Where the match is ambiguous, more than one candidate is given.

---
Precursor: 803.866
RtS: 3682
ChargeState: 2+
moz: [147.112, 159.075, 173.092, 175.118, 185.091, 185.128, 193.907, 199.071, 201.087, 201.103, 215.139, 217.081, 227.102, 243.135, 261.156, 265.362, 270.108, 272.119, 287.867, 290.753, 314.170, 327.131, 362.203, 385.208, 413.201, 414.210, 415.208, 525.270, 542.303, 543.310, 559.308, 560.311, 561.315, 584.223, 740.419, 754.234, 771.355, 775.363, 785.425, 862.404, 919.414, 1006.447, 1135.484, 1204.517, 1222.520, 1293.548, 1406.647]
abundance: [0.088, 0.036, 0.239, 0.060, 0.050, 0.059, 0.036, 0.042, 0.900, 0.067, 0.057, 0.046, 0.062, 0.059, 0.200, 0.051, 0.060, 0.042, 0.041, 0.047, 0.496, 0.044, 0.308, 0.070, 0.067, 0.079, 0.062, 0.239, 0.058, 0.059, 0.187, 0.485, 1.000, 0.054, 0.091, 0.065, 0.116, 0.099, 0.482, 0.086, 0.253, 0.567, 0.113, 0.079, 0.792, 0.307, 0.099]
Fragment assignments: y(1)+ 147.112, internal-AS 159.075, a(2)+ 173.092, internal-LA 185.128, internal-SE-H2O 199.071, b(2)+ 201.087, internal-EL-CO 215.139, internal-SE 217.081, internal-EL 243.135, y(2)+ 261.156, b(3)+ 314.170, internal-YY 327.131, y(3)+ 362.203, b(4)+ 385.208, y(4)+ 525.270, y(6)+ 775.363, y(7)+ 862.404, y(9)+ 1006.447, y(10)+ 1135.484, y(11)-H2O+ 1204.517, y(11)+ 1222.520, y(12)+ 1293.548, y(13)+ 1406.647
Likeliest peptide: AELASESGSSYYTNK
Confidence: 0.99
PTMs: none
Chemical formula: C68H103N17O28
Calculated monoisotopic mass: 1605.7158 Da
Bond coverage: 11 of 14
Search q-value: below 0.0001
Protein's organism: Bdellovibrio bacteriovorus
Order not fixed by the main ion series: A1-E2, S7-G8, S10-Y11

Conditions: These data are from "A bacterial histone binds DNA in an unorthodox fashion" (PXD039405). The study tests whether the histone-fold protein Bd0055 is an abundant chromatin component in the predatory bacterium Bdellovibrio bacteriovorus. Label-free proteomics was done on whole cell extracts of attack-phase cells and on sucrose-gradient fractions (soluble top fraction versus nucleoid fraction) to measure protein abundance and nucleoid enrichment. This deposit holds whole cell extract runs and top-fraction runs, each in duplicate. The protease here was trypsin. MS2 fragmentation method: HCD.